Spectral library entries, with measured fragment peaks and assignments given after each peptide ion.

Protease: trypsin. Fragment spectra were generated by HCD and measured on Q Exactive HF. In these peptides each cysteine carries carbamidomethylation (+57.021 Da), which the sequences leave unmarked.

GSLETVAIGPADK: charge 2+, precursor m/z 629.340
100.112 ... 4.8%
101.071 ... 4.8%
102.055 ... 3.6% [immonium E]
110.071 ... 8.7%
111.359 ... 3.6%
120.080 ... 8.5%
126.055 ... 5.9%
129.102 ... 26.0% [y1-18]
130.086 ... 4.3% [y1-17]
136.075 ... 67.3%
139.438 ... 3.3%
146.245 ... 3.6%
147.112 ... 11.3% [y1]
157.133 ... 8.1% [int. AI-28]
173.128 ... 5.9% [int. SL-28]
175.119 ... 8.3%
183.113 ... 6.0% [int. SL-18]
183.149 ... 3.7%
185.127 ... 7.2% [int. AI]
185.164 ... 4.6%
186.087 ... 4.2%
195.112 ... 7.6%
197.127 ... 4.5%
201.122 ... 7.8% [int. SL]
212.138 ... 4.2%
213.087 ... 7.5% [int. ET-18]
215.139 ... 10.2% [int. LE-28]
218.613 ... 4.0%
226.118 ... 9.0% [int. GPA]
231.097 ... 5.8% [int. ET]
240.134 ... 40.8% [b3-18]
242.697 ... 4.0%
243.133 ... 20.0% [int. LE]
244.130 ... 4.5% [y2-18]
258.144 ... 16.3% [b3]
262.084 ... 3.7%
262.139 ... 14.4% [y2]
284.158 ... 4.2%
291.096 ... 4.3%
307.665 ... 12.8%
308.125 ... 6.2%
312.155 ... 5.1% [int. SLE-18]
326.171 ... 4.4% [int. LET-18]
327.162 ... 3.6%
330.167 ... 5.9% [int. SLE]
336.118 ... 34.1%
339.202 ... 4.7% [int. AIGP]
341.144 ... 11.3% [int. GPAD]
344.183 ... 5.8% [int. LET]
356.193 ... 15.4%
359.195 ... 7.2%
369.175 ... 8.9% [b4-18]
387.186 ... 7.0% [b4]
404.718 ... 55.5%
430.228 ... 36.4% [y4]
443.210 ... 3.7%
452.211 ... 7.4%
469.238 ... 5.1% [y5-18]
470.224 ... 8.4% [b5-18]
485.275 ... 15.0%
487.250 ... 100.0% [y5]
488.247 ... 16.8%
494.263 ... 3.9%
541.286 ... 3.7%
548.302 ... 8.1% [y11-18(2+)]
551.282 ... 6.7%
559.293 ... 4.7%
569.288 ... 12.5% [b6-18]
573.292 ... 8.2%
600.334 ... 44.5% [y6]
614.326 ... 15.3%
620.328 ... 15.2% [precursor-18(2+)]
622.323 ... 3.6%
636.327 ... 3.7%
640.328 ... 11.8% [b7-18]
671.240 ... 5.7%
671.370 ... 97.2% [y7]
691.849 ... 4.1%
699.309 ... 9.6%
711.378 ... 16.7%
753.425 ... 3.8%
770.440 ... 49.4% [y8]
778.921 ... 4.4%
808.429 ... 80.5%
810.411 ... 6.5%
812.396 ... 8.3%
871.486 ... 80.4% [y9]
969.536 ... 6.3%
972.414 ... 5.1%
982.517 ... 11.3% [y10-18]
1000.526 ... 38.7% [y10]
1048.509 ... 4.2%
Match probability: 0.99

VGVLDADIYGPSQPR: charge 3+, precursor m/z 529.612
109.878 ... 5.0%
110.072 ... 14.5%
112.619 ... 5.2%
119.049 ... 5.8%
120.081 ... 23.4%
129.102 ... 26.1% [a2]
130.484 ... 5.2%
136.075 ... 100.0% [immonium Y]
147.113 ... 10.2%
159.092 ... 12.5%
171.113 ... 10.3%
173.128 ... 8.1%
175.118 ... 15.4% [y1]
185.166 ... 6.3%
197.128 ... 5.1%
199.179 ... 10.6%
201.123 ... 10.6%
216.098 ... 9.2% [int. SQ]
217.136 ... 6.8%
221.091 ... 6.6% [int. YG]
233.166 ... 5.7%
244.166 ... 5.8%
270.181 ... 6.8% [int. GVL]
272.171 ... 14.1% [y2]
292.661 ... 22.3% [y5(2+)]
399.236 ... 12.7%
415.179 ... 5.8% [int. LDAD]
479.781 ... 5.9%
484.278 ... 7.6% [b5]
487.262 ... 16.7% [y4]
584.312 ... 46.8% [y5]
624.324 ... 6.4%
629.360 ... 6.4%
641.336 ... 74.4% [y6]
652.339 ... 6.8%
670.336 ... 19.3% [b7]
701.387 ... 6.8%
783.423 ... 14.7% [b8]
797.469 ... 7.1%
804.394 ... 29.9% [y7]
831.455 ... 8.1%
1007.410 ... 4.8%
Match probability: 0.99

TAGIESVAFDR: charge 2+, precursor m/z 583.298
84.045 ... 6.2% [immonium E-18]
84.081 ... 11.7%
86.097 ... 58.5% [immonium L/I]
91.486 ... 4.6%
91.492 ... 2.3%
101.071 ... 11.6% [int. AG-28]
102.055 ... 8.5% [immonium E]
104.472 ... 2.3%
110.071 ... 4.1%
110.386 ... 3.0%
120.081 ... 4.8% [immonium F]
129.066 ... 3.6% [int. AG]
129.102 ... 11.5%
130.087 ... 2.7%
133.042 ... 2.2%
136.075 ... 9.6%
143.117 ... 26.4% [int. GI-28]
145.097 ... 59.3% [a2]
147.112 ... 5.6%
159.091 ... 5.2%
171.112 ... 8.3% [int. GI]
173.092 ... 41.2% [b2]
175.119 ... 25.5% [y1]
185.092 ... 5.2%
185.164 ... 27.6%
199.070 ... 2.9%
200.140 ... 2.4%
201.124 ... 3.8%
212.103 ... 2.4% [b3-18]
213.086 ... 6.6%
213.159 ... 8.4%
215.139 ... 5.4% [int. IE-28]
230.113 ... 57.6% [b3]
242.148 ... 3.5% [int. AGI]
243.133 ... 4.6% [int. IE]
290.145 ... 3.0% [y2]
298.138 ... 2.5%
300.155 ... 2.7% [int. GIE]
315.202 ... 27.0% [a4]
318.398 ... 2.4%
321.073 ... 2.3%
343.197 ... 7.2% [b4]
359.157 ... 2.3%
371.190 ... 3.0% [int. AGIE]
395.193 ... 3.2%
398.203 ... 2.7%
413.210 ... 2.9%
437.211 ... 8.5% [y3]
472.235 ... 2.4% [b5]
490.285 ... 2.7%
508.251 ... 27.2% [y4]
513.255 ... 2.3%
515.824 ... 2.3%
538.277 ... 2.5%
548.784 ... 2.8%
552.273 ... 6.9%
555.328 ... 3.4%
572.342 ... 2.9%
574.285 ... 4.4% [precursor-18(2+)]
588.345 ... 3.9%
589.340 ... 2.5%
607.318 ... 17.1% [y5]
637.331 ... 4.6%
641.316 ... 4.5%
657.335 ... 3.3%
661.336 ... 2.6%
694.349 ... 52.8% [y6]
747.355 ... 2.8%
765.424 ... 5.3%
803.435 ... 2.9%
805.375 ... 12.4% [y7-18]
823.392 ... 100.0% [y7]
837.449 ... 3.2%
888.488 ... 6.7%
936.470 ... 12.6% [y8]
951.486 ... 4.7%
952.480 ... 16.1%
953.461 ... 6.1%
993.497 ... 70.4% [y9]
1013.519 ... 2.5%
1044.467 ... 3.2%
1064.512 ... 4.7%
1114.551 ... 3.9%
Match probability: 0.99